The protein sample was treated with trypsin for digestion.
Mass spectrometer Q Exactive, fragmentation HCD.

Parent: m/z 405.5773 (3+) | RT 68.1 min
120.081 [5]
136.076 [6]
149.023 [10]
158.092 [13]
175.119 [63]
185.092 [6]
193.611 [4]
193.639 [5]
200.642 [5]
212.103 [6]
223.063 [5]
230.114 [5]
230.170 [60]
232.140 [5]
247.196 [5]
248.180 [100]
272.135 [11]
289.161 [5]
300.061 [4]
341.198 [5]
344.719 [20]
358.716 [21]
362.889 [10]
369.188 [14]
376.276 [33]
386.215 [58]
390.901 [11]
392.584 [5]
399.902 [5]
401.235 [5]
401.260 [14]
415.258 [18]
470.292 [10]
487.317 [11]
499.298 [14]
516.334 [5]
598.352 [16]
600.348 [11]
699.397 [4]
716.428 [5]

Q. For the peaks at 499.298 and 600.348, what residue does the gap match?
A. The interval measures 101.050 and matches threonine (T), residue mass 101.048.

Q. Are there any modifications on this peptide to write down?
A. Yes: a TMT 6/10/11-plex tag on the N-terminus.

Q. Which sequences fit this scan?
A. (tmt)-RTQTLPNR
Est. probability: 99%

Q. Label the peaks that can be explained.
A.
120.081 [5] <unknown>
136.076 [6] <unknown>
149.023 [10] <unknown>
158.092 [13] <y1-NH3>
175.119 [63] <y1>
185.092 [6] <unknown>
193.611 [4] <y3²⁺>
193.639 [5] <b1²⁺>
200.642 [5] <unknown>
212.103 [6] <internal-PN>
223.063 [5] <unknown>
230.114 [5] <internal-TQ>
230.170 [60] <whole tag>
232.140 [5] <unknown>
247.196 [5] <unknown>
248.180 [100] <unknown>
272.135 [11] <y2-NH3>
289.161 [5] <y2>
300.061 [4] <unknown>
341.198 [5] <unknown>
344.719 [20] <unknown>
358.716 [21] <b4²⁺>
362.889 [10] <unknown>
369.188 [14] <y3-NH3>
376.276 [33] <unknown>
386.215 [58] <y3>
390.901 [11] <unknown>
392.584 [5] <unknown>
399.902 [5] <prec-NH3³⁺>
401.235 [5] <unknown>
401.260 [14] <unknown>
415.258 [18] <b5²⁺>
470.292 [10] <b2-NH3>
487.317 [11] <b2>
499.298 [14] <y4>
516.334 [5] <unknown>
598.352 [16] <b3-NH3>
600.348 [11] <y5>
699.397 [4] <b4-NH3>
716.428 [5] <b4>

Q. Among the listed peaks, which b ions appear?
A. b1, b2, b4 and b5.

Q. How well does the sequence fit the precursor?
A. Theory gives m/z 405.5771; the error is then +0.5 ppm.

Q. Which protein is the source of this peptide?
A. Rho GTPase-activating protein 25 (ARHGAP25, P42331), residues 439 to 446.